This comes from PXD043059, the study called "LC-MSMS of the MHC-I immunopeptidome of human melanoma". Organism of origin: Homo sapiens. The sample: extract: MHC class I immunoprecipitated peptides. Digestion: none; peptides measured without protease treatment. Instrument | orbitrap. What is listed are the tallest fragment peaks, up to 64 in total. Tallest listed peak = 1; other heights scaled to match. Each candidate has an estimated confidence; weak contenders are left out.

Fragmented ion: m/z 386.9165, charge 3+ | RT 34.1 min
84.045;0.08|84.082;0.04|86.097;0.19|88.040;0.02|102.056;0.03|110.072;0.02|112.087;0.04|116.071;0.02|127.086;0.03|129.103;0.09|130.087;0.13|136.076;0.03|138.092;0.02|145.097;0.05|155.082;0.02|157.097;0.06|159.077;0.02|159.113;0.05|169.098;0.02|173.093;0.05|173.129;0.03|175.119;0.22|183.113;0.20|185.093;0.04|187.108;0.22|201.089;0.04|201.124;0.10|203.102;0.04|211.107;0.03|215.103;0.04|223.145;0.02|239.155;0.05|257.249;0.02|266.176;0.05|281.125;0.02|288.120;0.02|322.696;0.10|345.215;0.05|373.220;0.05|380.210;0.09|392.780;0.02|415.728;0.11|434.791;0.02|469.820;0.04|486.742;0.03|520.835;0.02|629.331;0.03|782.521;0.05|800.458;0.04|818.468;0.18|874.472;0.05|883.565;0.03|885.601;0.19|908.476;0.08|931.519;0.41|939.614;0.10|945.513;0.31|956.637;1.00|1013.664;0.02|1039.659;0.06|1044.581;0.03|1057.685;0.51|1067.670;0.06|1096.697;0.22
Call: TTILGKLTRR - 55%
Neutral mass: 1157.728 Da
Annotation:
84.045;0.08 n/a|84.082;0.04 imm K-NH3|86.097;0.19 imm L/I|88.040;0.02 n/a|102.056;0.03 n/a|110.072;0.02 n/a|112.087;0.04 imm R-NH3|116.071;0.02 n/a|127.086;0.03 n/a|129.103;0.09 n/a|130.087;0.13 n/a|136.076;0.03 n/a|138.092;0.02 n/a|145.097;0.05 n/a|155.082;0.02 n/a|157.097;0.06 n/a|159.077;0.02 n/a|159.113;0.05 n/a|169.098;0.02 n/a|173.093;0.05 n/a|173.129;0.03 n/a|175.119;0.22 y1|183.113;0.20 n/a|185.093;0.04 b2-H2O|187.108;0.22 n/a|201.089;0.04 n/a|201.124;0.10 n/a|203.102;0.04 b2|211.107;0.03 n/a|215.103;0.04 n/a|223.145;0.02 n/a|239.155;0.05 n/a|257.249;0.02 n/a|266.176;0.05 n/a|281.125;0.02 n/a|288.120;0.02 n/a|322.696;0.10 n/a|345.215;0.05 n/a|373.220;0.05 n/a|380.210;0.09 n/a|392.780;0.02 n/a|415.728;0.11 n/a|434.791;0.02 n/a|469.820;0.04 y8-H2O(2+)|486.742;0.03 n/a|520.835;0.02 y9-NH3(2+)|629.331;0.03 n/a|782.521;0.05 n/a|800.458;0.04 n/a|818.468;0.18 n/a|874.472;0.05 n/a|883.565;0.03 n/a|885.601;0.19 n/a|908.476;0.08 n/a|931.519;0.41 n/a|939.614;0.10 y8-NH3|945.513;0.31 n/a|956.637;1.00 y8|1013.664;0.02 n/a|1039.659;0.06 y9-H2O|1044.581;0.03 n/a|1057.685;0.51 y9|1067.670;0.06 n/a|1096.697;0.22 n/a